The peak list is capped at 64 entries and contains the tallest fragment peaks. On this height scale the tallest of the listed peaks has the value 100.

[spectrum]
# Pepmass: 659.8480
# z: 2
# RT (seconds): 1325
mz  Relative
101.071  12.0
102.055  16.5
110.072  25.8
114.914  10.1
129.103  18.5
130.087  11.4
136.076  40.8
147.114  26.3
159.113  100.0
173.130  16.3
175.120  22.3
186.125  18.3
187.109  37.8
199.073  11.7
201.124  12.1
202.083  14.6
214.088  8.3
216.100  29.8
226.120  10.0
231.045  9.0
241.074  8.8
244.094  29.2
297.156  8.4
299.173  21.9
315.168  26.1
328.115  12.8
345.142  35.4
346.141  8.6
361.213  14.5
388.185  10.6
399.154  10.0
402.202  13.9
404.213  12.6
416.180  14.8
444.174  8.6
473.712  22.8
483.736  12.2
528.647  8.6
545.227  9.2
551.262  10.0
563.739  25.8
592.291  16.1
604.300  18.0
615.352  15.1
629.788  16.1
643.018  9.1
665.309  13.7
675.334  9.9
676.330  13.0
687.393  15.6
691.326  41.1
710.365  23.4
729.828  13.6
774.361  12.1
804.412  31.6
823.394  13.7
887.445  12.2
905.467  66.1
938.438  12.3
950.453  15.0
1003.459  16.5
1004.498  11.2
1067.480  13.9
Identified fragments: 101.071 = imm. Q; 102.055 = imm. E; 129.103 = y1-H2O; 130.087 = y1-NH3; 147.114 = y1; 173.130 = a2; 201.124 = b2; 297.156 = b3-H2O; 315.168 = b3; 402.202 = int(SNVT); 404.213 = y3; 416.180 = int(SAEQ); 604.300 = y5; 691.326 = y6; 804.412 = y7; 887.445 = y8-H2O; 905.467 = y8
Likeliest peptide: LSNVTLSAEQEK - 99%
Modifications: none; Formula: C55H95N15O22; Monoisotopic mass: 1317.6776 Da; Error: +2.9 ppm; Protein match: Uncharacterized protein YPL245W (YPL245W, Q12179); Protein positions: 35-46; Measured neutral mass: 1317.681 Da; Order taken from the database: L1-S2, A8-E9, Q10-E11

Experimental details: Organism(s): Saccharomyces cerevisiae. Conditions of this sample: material: mitochondria; genotype: fmp40 deletion; method: Orbitrap Exploris 480, DDA positive mode. For digestion, trypsin was used. Acquired with HCD fragmentation.